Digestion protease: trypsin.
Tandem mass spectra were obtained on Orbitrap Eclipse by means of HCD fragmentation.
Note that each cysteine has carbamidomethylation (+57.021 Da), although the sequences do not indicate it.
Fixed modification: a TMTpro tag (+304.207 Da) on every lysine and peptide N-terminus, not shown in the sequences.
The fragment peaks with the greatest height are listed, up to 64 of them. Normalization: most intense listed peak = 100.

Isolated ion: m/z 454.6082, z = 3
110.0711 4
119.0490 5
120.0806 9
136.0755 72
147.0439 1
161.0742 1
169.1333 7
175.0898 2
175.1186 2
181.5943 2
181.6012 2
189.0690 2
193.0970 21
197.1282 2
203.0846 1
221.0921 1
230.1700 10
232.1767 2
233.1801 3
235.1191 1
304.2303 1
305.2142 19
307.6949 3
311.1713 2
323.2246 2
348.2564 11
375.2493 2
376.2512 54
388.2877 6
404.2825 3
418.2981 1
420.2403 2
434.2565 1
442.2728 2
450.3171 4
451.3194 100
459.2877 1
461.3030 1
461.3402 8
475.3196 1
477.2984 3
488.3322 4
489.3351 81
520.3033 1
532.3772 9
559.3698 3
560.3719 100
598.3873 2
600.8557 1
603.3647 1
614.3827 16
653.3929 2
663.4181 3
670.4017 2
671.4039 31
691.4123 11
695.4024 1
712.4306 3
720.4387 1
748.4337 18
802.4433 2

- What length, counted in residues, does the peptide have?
  The peptide is 7 residues long.

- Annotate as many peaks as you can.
  imm(Y) (136.0755), int(MG-CO) (161.0742), int(AM-CO) (175.0898), int(MG) (189.0690), int(GY-CO) (193.0970), int(AM) (203.0846), int(GY) (221.0921), whole tag (305.2142), y2++ (307.6949), a1 (348.2564), b1 (376.2512), y1 (451.3194), a2 (461.3402), b2 (489.3351), a3 (532.3772), b3 (560.3719), y2 (614.3827), y3-H2O (653.3929), a4 (663.4181), y3 (671.4039), b4 (691.4123), a5 (720.4387), b5 (748.4337), y4 (802.4433)

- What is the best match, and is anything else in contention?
  - ALAMGYK	confident, 99%

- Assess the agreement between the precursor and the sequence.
  m/z calculated: 454.6084. Resulting error: -0.5 ppm.

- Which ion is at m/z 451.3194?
  m/z 451.3194 is assigned as y1, that is, the last residue (K), charge 1+.